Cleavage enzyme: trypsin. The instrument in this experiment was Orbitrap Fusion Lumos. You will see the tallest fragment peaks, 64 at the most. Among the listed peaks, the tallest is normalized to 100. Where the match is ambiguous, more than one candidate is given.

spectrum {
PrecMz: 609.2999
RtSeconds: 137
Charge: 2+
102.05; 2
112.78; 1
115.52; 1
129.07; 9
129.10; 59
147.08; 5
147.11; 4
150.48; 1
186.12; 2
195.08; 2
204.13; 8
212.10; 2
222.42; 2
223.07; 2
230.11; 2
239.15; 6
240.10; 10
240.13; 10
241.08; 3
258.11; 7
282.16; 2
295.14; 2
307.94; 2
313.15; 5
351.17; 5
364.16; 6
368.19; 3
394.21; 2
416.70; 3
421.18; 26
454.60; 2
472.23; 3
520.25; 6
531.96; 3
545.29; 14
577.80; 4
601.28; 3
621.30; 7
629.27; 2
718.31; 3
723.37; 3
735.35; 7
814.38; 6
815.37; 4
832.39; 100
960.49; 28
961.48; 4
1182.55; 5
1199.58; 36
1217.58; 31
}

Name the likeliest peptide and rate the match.
EQKPNTVGC(+57.02)GK
ID confidence: 99%
Alternatives: none in contention

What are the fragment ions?
832.39 -> y8, 129.10 -> y1-18, 960.49 -> y9, 421.18 -> y4, 240.10 -> b2-18, 204.13 -> y2, 735.35 -> y7, 258.11 -> b2, 621.30 -> y6, 520.25 -> y5, 364.16 -> y3, 814.38 -> y8-18, 313.15 -> internal PNT, 815.37 -> y8-17, 147.11 -> y1, 368.19 -> b3-18, 416.70 -> y8^2, 472.23 -> y9-17^2, 241.08 -> b2-17, 212.10 -> internal PN, 295.14 -> internal PNT-18, 629.27 -> internal PNTVGC(+57.02), 230.11 -> a2, 186.12 -> y2-18, 102.05 -> a1

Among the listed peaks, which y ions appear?
y1, y2, y3, y4, y5, y6, y7, y8 and y9.